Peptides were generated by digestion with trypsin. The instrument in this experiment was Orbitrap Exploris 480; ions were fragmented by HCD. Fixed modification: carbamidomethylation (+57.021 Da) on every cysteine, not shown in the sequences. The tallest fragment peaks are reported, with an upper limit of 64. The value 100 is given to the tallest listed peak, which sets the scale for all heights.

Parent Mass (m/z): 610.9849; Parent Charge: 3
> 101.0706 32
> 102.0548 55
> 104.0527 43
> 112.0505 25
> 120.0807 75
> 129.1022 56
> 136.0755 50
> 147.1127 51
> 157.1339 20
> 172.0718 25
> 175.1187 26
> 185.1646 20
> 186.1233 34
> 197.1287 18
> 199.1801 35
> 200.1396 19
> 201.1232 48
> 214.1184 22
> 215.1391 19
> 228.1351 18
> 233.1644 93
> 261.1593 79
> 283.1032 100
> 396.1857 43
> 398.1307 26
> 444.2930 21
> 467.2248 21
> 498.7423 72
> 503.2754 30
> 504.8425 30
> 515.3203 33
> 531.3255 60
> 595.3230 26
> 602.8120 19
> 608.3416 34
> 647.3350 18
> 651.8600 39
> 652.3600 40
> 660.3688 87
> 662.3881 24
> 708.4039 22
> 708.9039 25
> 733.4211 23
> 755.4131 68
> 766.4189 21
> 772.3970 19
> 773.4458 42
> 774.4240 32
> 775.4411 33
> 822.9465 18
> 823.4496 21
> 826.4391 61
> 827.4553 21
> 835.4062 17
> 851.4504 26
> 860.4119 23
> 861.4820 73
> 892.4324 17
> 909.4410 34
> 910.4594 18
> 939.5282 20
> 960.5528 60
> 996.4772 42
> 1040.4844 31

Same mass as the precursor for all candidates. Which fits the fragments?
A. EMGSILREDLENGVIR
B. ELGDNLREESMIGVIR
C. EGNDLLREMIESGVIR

The answer is C, EGNDLLREMIESGVIR.

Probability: 99%
Peaks accounted for: b3-H2O = 283.1032, y6 = 660.3688, y5 = 531.3255, a1 = 102.0548, imm(M) = 104.0527, y7 = 773.4458, y11^2+ isotope = 652.3600, y11^2+ = 651.8600, b8-H2O = 909.4410, b9-H2O = 1040.4844, b4-H2O = 398.1307, y10^2+ = 595.3230, y15^2+ = 851.4504, y1 = 175.1187, y12^2+ isotope = 708.9039, y12^2+ = 708.4039, y14^2+ isotope = 823.4496, y4 = 444.2930, y14^2+ = 822.9465